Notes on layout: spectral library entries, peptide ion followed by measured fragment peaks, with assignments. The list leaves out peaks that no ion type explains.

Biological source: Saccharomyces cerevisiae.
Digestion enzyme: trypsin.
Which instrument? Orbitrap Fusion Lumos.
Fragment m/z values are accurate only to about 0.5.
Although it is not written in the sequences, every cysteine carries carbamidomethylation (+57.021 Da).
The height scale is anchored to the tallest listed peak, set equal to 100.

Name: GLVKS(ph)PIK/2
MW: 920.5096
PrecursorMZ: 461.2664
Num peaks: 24
129.14 61 y1-H2O
143.12 100 a2
147.16 52 y1
171.10 31 b2
252.21 7 b3-H2O
260.25 7 y2
270.17 9 b3
357.26 39 y3
380.24 5 b4-H2O
381.25 6 b4-NH3
412.43 29 parent-H3PO4^2+
426.26 44 y4-H3PO4
427.26 7 y4-H3PO4 iso1
467.30 11 b5-H3PO4
506.29 5 y4-H2O
524.23 6 y4
554.38 30 y5-H3PO4
555.34 9 y5-H3PO4 iso1
565.31 5 b5
652.37 11 y5
653.40 28 y6-H3PO4
654.42 10 y6-H3PO4 iso1
677.41 6 b7-H3PO4
751.42 11 y6
Estimated confidence: 99%

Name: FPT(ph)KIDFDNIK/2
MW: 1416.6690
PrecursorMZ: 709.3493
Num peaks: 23
129.18 68 y1-H2O
147.08 58 y1
217.10 37 a2
245.13 24 b2
260.21 28 y2
328.20 27 b3-H3PO4
356.18 19 y3-H2O
374.22 30 y3
489.19 19 y4
497.02 28 y8^2+
538.48 100 y9-H3PO4^2+
636.17 55 y5
637.14 27 y5 iso1
700.22 21 parent-H2O^2+
751.35 67 y6
752.26 40 y6 iso1
864.36 61 y7
865.39 41 y7 iso1
992.58 35 y8
993.55 16 y8 iso1
1060.50 20 b9-H3PO4
1075.63 25 y9-H3PO4
1076.60 16 y9-H3PO4 iso1
Estimated confidence: 99%